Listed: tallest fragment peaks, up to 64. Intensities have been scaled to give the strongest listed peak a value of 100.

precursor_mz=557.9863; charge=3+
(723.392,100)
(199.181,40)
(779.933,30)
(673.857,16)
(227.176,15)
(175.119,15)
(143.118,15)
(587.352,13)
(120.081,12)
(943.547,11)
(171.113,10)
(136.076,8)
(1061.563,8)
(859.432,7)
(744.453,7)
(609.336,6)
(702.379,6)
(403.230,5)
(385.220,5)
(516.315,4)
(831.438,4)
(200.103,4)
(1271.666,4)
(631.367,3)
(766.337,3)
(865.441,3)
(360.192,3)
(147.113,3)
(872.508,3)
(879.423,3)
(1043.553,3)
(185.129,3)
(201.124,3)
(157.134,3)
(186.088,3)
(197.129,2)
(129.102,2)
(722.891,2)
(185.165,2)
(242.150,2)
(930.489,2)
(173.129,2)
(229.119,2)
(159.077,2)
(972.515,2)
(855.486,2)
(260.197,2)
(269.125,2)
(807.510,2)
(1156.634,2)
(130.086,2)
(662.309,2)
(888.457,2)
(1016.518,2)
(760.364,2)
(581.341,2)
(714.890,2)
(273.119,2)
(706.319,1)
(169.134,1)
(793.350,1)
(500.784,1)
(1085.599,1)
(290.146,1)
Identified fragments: [(175.119, "y1"), (290.146, "y2"), (403.230, "y3"), (516.315, "y4"), (587.352, "y5"), (702.379, "y6"), (865.441, "y7"), (1061.563, "y9"), (609.336, "y10 2+"), (673.857, "y11 2+"), (723.392, "y12 2+"), (779.933, "y13 2+"), (227.176, "b2"), (807.510, "b7"), (1085.599, "b9"), (1156.634, "b10"), (273.119, "y2-NH3"), (385.220, "y3-H2O"), (1043.553, "y9-H2O"), (199.181, "a2"), (157.134, "AL-CO internal"), (169.134, "PV-CO internal"), (185.129, "AL internal"), (197.129, "PV internal"), (201.124, "VE-CO internal"), (229.119, "VE internal"), (360.192, "PVY internal"), (136.076, "immonium Y")]
Possible identities:
- LLVERPVYDALLDR | 99%
Mods: none
Elemental formula: C76H126N20O22
Calculated monoisotopic mass: 1670.9356 Da
Mass error: +0.9 ppm
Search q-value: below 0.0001
Protein: Aldehyde dehydrogenase family protein (H16_A0745, Q0KDM8)
Residues: 287-300
Taxon: Cupriavidus necator
Order not shown by the fragments: P6-V7

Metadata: The sample was taken from Cupriavidus necator H16. Proteolysis was carried out with trypsin. Mass spectrometer: Q Exactive HF. Fragmentation method: HCD.